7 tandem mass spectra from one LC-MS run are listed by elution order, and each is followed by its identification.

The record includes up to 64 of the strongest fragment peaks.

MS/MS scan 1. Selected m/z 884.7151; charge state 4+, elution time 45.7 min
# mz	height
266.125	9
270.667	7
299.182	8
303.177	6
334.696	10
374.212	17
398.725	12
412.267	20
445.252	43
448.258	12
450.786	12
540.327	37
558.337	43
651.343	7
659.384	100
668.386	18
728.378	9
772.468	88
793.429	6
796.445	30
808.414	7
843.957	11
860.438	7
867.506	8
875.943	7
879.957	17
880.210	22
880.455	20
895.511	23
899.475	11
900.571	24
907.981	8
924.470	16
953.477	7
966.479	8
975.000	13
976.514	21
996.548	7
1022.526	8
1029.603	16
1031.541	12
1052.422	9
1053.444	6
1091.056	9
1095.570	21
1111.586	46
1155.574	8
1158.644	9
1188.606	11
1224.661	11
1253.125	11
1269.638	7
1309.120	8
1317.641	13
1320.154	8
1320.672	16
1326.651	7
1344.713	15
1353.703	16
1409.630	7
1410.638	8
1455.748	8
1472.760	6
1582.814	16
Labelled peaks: 266.125: int QH, 270.667: b5²⁺, 299.182: b3, 303.177: y2, 334.696: b6²⁺, 374.212: y3, 398.725: b7²⁺, 412.267: b4, 445.252: y4, 448.258: b8²⁺, 450.786: y8²⁺, 540.327: b5, 558.337: y5, 651.343: y17³⁺, 659.384: y6, 668.386: b6, 728.378: y13-NH3²⁺, 772.468: y7, 793.429: y14²⁺, 796.445: b7, 808.414: y21³⁺, 843.957: y15²⁺, 860.438: b15²⁺, 879.957: precursor-NH3⁴⁺, 880.210: precursor-NH3⁴⁺ 13C, 880.455: y23³⁺, 895.511: b8, 899.475: y16-NH3²⁺, 900.571: y8, 907.981: y16²⁺, 924.470: b16²⁺, 966.479: b17-NH3²⁺, 975.000: b17²⁺, 976.514: y17²⁺, 996.548: b9, 1022.526: b18-H2O²⁺, 1029.603: y9, 1031.541: b18²⁺, 1091.056: y19²⁺, 1095.570: b19²⁺, 1111.586: b10, 1155.574: y20²⁺, 1158.644: y10, 1188.606: b21²⁺, 1224.661: b11, 1253.125: b22²⁺, 1269.638: y22²⁺, 1309.120: b23-NH3²⁺, 1317.641: b23²⁺, 1320.154: y23²⁺, 1344.713: y12, 1353.703: b12, 1455.748: y13-NH3, 1472.760: y13, 1582.814: b14
Candidates, best first:
#1 RAALQQQVTDLETQHQTLQGEEEKLTLAAQR picked at isotope +2	0.99

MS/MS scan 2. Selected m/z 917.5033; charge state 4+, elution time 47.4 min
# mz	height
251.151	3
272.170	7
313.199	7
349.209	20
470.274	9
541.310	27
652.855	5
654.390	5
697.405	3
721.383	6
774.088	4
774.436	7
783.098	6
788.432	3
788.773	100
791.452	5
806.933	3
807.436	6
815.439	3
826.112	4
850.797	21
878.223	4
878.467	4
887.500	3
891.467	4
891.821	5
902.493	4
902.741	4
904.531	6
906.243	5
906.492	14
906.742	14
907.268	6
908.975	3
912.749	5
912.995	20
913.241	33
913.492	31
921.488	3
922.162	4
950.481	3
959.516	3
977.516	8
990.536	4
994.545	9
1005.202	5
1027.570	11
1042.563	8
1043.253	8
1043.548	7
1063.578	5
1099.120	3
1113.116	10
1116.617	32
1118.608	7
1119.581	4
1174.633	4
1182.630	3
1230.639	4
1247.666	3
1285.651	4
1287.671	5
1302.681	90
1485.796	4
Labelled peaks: 251.151: int LH, 272.170: y2, 313.199: b3, 349.209: y6²⁺, 470.274: y4, 541.310: b5, 652.855: y13²⁺, 654.390: b6, 697.405: y6, 721.383: y14²⁺, 774.436: b7-NH3, 788.773: y23³⁺, 791.452: b7, 806.933: b15²⁺, 807.436: b15²⁺ 13C, 826.112: b24³⁺, 850.797: y25³⁺, 878.223: y33⁴⁺, 878.467: y33⁴⁺ 13C, 887.500: b8-NH3, 904.531: b8, 912.749: precursor-H2O⁴⁺, 912.995: precursor-NH3⁴⁺, 913.241: precursor-NH3⁴⁺ 13C, 913.492: precursor-NH3⁴⁺ 13C2, 921.488: y27³⁺, 977.516: y9-NH3, 990.536: b29³⁺, 994.545: y9, 1027.570: y20²⁺, 1042.563: y30³⁺, 1063.578: b20²⁺, 1113.116: b21²⁺, 1116.617: b10, 1118.608: y32³⁺, 1285.651: b12-NH3, 1287.671: y13-NH3, 1302.681: b12
Candidates, best first:
#1 VGRIDLHLPDADGPRPAVVFVHGGPVPAEARPTPR picked at isotope +1	0.99

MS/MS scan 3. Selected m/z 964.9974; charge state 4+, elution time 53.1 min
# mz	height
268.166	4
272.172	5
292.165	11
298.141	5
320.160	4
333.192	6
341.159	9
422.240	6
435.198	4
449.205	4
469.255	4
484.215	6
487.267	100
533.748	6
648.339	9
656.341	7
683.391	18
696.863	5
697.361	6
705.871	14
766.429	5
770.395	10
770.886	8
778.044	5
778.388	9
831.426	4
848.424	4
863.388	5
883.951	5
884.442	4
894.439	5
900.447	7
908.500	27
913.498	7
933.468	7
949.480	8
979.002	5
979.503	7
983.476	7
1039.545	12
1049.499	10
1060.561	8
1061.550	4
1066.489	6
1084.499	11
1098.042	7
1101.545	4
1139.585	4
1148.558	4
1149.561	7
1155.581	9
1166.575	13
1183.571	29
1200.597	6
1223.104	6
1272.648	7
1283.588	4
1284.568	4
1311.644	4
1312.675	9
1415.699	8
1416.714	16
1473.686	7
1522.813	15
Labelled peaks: 298.141: int PAE, 333.192: y2, 341.159: int PGW, 422.240: int PQPV, 435.198: int PAEH, 469.255: y4-H2O, 487.267: y4, 533.748: b10-H2O²⁺, 648.339: y12-NH3²⁺, 656.341: b12²⁺, 683.391: y6, 696.863: b13-H2O²⁺, 697.361: b13-NH3²⁺, 705.871: b13²⁺, 770.395: b14²⁺, 778.044: b21³⁺, 848.424: y23³⁺, 883.951: b16²⁺, 908.500: y8, 949.480: b17²⁺, 979.002: y18²⁺, 979.503: y18²⁺ 13C, 1039.545: y9, 1066.489: b10-H2O, 1084.499: b10, 1098.042: b20²⁺, 1101.545: y20²⁺, 1149.561: y21-NH3²⁺, 1155.581: b32³⁺, 1166.575: b21²⁺, 1183.571: b11, 1311.644: b12, 1312.675: y12, 1522.813: y14
Candidates, best first:
#1 VPNERDNASTVKVEINMPAEHPLSSVMPQPVPGWK picked at isotope +3	0.99

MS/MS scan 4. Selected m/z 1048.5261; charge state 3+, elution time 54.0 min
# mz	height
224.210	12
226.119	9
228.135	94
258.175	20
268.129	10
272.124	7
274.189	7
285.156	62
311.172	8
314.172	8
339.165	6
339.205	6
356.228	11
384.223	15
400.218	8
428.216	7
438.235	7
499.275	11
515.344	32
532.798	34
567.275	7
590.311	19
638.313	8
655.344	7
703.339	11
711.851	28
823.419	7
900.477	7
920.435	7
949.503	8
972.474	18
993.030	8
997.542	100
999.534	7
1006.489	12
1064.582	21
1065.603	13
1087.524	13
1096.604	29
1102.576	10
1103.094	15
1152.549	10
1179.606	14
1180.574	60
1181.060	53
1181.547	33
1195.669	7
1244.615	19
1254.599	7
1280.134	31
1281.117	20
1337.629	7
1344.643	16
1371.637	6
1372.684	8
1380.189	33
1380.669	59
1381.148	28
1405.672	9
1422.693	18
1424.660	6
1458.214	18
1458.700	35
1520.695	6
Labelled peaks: 228.135: b2, 258.175: y4²⁺, 268.129: b3-NH3, 272.124: int AEA, 285.156: b3, 356.228: a4, 384.223: b4, 400.218: int AEAK, 438.235: b5-NH3, 515.344: y4, 532.798: y9²⁺, 567.275: b6-NH3, 590.311: y10²⁺, 638.313: b7-NH3, 655.344: b7, 703.339: y12-NH3²⁺, 711.851: y12²⁺, 823.419: b9-NH3, 972.474: y26³⁺, 1064.582: y9, 1087.524: y18²⁺, 1179.606: y10, 1180.574: y20²⁺, 1244.615: y21²⁺, 1280.134: y22²⁺, 1344.643: y23²⁺, 1371.637: y24-NH3²⁺, 1380.189: y24²⁺, 1405.672: y12-NH3, 1422.693: y12, 1458.214: y26²⁺, 1520.695: y13-NH3
Candidates, best first:
#1 NIGVAEAKGEYVQFVDQDDYLASDALRR picked at isotope +1	0.90

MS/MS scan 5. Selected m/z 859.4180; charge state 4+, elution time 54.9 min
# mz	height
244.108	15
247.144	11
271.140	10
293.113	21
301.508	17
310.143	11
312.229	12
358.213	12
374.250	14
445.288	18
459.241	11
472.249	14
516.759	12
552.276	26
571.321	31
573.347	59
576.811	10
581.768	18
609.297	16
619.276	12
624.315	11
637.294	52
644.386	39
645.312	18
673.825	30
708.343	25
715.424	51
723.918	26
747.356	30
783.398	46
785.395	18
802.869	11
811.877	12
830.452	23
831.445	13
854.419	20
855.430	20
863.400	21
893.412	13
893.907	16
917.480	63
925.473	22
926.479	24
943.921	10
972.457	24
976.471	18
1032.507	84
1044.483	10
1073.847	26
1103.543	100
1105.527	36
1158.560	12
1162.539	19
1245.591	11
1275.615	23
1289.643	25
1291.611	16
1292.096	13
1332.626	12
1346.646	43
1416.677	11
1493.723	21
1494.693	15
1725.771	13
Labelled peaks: 244.108: int GW, 271.140: int AAGA, 293.113: int YE, 358.213: y8²⁺, 374.250: y3, 445.288: y4, 459.241: y10²⁺, 516.759: y11²⁺, 552.276: y12²⁺, 573.347: y6, 637.294: int PTETAH, 644.386: y7, 645.312: y13²⁺, 673.825: y14²⁺, 715.424: y8, 747.356: y15²⁺, 802.869: y16-H2O²⁺, 811.877: y16²⁺, 830.452: y9, 854.419: precursor-H2O⁴⁺, 893.412: y17²⁺, 893.907: y17²⁺ 13C, 917.480: y10, 943.921: y18²⁺, 972.457: y19²⁺, 1032.507: y11, 1103.543: y12, 1289.643: y13, 1291.611: y25²⁺, 1346.646: y14, 1493.723: y15, 1494.693: b29²⁺
Candidates, best first:
#1 TLPTETAHPELEGLGTYEFGWADSDAAGAAAKR picked at isotope +2	0.99

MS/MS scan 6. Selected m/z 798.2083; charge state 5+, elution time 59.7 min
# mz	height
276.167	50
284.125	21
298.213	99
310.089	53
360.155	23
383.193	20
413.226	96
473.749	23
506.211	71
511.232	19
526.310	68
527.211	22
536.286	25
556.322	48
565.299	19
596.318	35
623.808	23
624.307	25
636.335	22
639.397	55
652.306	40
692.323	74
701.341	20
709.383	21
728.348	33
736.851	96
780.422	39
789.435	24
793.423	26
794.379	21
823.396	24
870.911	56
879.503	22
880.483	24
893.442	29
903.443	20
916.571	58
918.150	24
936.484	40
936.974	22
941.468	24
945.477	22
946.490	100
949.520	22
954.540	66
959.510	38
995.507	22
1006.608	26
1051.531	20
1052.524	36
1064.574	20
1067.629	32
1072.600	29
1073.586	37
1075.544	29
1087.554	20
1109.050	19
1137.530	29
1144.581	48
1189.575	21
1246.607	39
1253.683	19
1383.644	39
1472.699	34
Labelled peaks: 276.167: y2, 284.125: int ADP, 298.213: b3, 413.226: y3, 473.749: y7²⁺, 526.310: y4, 527.211: int PEGNE, 623.808: y10²⁺, 624.307: y16³⁺, 639.397: y5, 728.348: y12-NH3²⁺, 736.851: y12²⁺, 794.379: y13²⁺, 946.490: y7, 1006.608: b10, 1075.544: y8, 1189.575: y9, 1246.607: y10, 1472.699: y12
Candidates, best first:
#1 LLALGARPVDVGQTGTENWHVLADPEGNEFC[+57.0215]LLHTR picked at isotope +1	0.85

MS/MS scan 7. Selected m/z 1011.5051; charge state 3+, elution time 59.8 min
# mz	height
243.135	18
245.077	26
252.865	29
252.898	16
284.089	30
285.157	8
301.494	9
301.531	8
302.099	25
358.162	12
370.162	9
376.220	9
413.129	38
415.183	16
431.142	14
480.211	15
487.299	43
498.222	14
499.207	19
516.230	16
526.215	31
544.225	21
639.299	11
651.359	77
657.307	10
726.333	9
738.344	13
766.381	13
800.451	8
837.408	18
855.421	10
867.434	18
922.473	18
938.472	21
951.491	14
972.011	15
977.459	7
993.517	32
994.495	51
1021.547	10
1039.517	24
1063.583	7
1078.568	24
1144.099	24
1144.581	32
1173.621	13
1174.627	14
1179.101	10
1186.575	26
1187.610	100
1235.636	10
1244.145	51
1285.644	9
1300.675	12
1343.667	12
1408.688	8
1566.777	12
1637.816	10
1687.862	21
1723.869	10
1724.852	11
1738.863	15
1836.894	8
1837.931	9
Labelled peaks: 243.135: int EL, 245.077: int DE, 284.089: b3-H2O, 302.099: b3, 358.162: int DEL, 413.129: b4-H2O, 415.183: int GDEL, 431.142: b4, 516.230: a5, 526.215: b5-H2O, 544.225: b5, 639.299: b6-H2O, 651.359: y6, 657.307: b6, 726.333: b7-H2O, 766.381: y7, 867.434: y8, 922.473: y17²⁺, 938.472: y9, 972.011: y18²⁺, 1021.547: y19²⁺, 1039.517: y10, 1078.568: y20²⁺, 1144.099: y21²⁺, 1179.101: y22-NH3²⁺, 1186.575: y11, 1187.610: y22²⁺, 1235.636: y23-NH3²⁺, 1244.145: y23²⁺, 1285.644: y12, 1300.675: y24²⁺, 1343.667: b12, 1687.862: y16
Candidates, best first:
#1 EGDELLSMNVVRPGTFVFTATDGGYAKR picked at isotope +2	0.99

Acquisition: Species: Streptomyces peucetius subsp. caesius. The enzyme used for digestion was trypsin. Setup: Q Exactive HF, HCD.